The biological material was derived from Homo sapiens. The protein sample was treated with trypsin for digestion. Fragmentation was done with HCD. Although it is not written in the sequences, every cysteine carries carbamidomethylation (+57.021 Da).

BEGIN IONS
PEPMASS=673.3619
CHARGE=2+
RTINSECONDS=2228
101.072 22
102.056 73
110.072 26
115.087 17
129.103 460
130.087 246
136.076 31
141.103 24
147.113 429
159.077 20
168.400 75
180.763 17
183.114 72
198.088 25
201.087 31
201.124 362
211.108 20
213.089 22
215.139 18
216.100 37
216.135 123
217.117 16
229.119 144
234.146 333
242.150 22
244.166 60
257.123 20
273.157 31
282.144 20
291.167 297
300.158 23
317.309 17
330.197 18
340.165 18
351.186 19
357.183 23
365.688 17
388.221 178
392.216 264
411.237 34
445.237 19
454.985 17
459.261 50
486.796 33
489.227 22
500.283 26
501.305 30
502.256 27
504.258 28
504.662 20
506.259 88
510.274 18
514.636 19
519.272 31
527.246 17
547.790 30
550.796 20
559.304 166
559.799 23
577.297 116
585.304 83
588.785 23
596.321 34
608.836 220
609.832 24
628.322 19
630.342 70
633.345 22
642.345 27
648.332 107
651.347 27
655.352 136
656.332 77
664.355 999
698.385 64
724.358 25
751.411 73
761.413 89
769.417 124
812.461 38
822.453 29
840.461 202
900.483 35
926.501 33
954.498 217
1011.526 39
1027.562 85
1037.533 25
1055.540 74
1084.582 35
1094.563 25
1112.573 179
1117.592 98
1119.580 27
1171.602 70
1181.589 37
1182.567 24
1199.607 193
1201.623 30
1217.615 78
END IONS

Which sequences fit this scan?
EVAERLAANTGSK (firm)

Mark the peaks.
y1 = 147.113 | y2 = 234.146 | y3 = 291.167 | y4 = 392.216 | y5 = 506.259 | y6 = 577.297 | y7 = 648.332 | y8 = 761.413 | y9++ = 459.261 | y11 = 1117.592 | y11++ = 559.304 | y12++ = 608.836 | b2 = 229.119 | b3 = 300.158 | b5 = 585.304 | b6 = 698.385 | b7 = 769.417 | b8 = 840.461 | b9 = 954.498 | b11 = 1112.573 | b12 = 1199.607 | y1-H2O = 129.103 | y1-NH3 = 130.087 | y2-H2O = 216.135 | y2-NH3 = 217.117 | y3-H2O = 273.157 | y5-NH3 = 489.227 | y9-NH3 = 900.483 | y11-NH3++ = 550.796 | b2-H2O = 211.108 | b3-H2O = 282.144 | b7-H2O = 751.411 | b8-H2O = 822.453 | b10-H2O = 1037.533 | b10-H2O++ = 519.272 | b11-H2O = 1094.563 | b11-H2O++ = 547.790 | b12-H2O = 1181.589 | b12-NH3 = 1182.567 | a1 = 102.056 | a2 = 201.124 | a8 = 812.461 | a11 = 1084.582 | parent-H2O++ = 664.355 | internal TG = 159.077 | internal NT-H2O = 198.088 | internal AE = 201.087 | internal NT = 216.100 | internal AAN = 257.123

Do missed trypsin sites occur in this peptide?
Yes, 1; the enzyme did not cut after R5.